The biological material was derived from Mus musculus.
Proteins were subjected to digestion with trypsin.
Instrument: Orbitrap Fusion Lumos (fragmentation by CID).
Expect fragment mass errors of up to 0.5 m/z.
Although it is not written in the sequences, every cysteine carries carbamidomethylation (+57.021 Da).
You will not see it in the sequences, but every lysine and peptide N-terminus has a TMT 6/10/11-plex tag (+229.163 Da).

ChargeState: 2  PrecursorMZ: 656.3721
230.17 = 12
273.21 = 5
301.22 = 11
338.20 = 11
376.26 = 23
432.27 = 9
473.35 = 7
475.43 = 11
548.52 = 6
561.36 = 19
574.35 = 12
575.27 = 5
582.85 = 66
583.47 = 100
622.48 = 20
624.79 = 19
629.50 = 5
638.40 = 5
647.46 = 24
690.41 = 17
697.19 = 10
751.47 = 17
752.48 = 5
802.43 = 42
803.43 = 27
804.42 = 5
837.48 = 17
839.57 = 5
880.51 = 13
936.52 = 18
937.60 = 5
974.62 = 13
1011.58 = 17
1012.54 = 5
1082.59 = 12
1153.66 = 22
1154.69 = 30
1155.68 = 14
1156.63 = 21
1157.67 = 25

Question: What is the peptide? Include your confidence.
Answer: AMEEFVK [very high, 99%]

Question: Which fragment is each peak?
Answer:
647.46  precursor-18^2
376.26  y1 or y4^2
622.48  y3
561.36  b3
936.52  b6
837.48  b5
690.41  b4
751.47  y4
1011.58  y6
880.51  y5
301.22  b1
475.43  y2
432.27  b2
937.60  b6+i
752.48  y4+i
273.21  a1
1012.54  y6+i